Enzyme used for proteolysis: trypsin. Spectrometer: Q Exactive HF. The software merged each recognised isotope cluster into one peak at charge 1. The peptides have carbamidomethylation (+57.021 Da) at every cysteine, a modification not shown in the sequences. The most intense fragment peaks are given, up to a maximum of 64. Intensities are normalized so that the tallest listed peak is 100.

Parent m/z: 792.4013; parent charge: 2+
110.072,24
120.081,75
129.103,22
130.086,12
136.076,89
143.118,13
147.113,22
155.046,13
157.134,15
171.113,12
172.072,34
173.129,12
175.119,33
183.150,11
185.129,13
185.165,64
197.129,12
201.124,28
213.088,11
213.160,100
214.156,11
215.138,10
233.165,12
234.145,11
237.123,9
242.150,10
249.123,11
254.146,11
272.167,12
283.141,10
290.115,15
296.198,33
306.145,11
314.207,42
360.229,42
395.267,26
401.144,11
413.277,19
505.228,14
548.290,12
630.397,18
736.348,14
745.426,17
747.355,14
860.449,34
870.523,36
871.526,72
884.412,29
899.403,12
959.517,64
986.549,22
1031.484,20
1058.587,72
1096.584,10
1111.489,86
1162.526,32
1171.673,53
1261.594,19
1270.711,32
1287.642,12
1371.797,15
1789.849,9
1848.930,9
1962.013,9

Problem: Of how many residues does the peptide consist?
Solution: Residue count: 14.

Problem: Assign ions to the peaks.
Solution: 120.081 (immonium F), 129.103 (y1-H2O), 130.086 (y1-NH3), 136.076 (immonium Y), 147.113 (y1), 185.165 (a2), 213.160 (b2), 360.229 (b3), 548.290 (y5), 736.348 (y7), 899.403 (y8), 1111.489 (y10)

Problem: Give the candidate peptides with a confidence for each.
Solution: {"LVFLPDYGMAMAQK": "very strong"}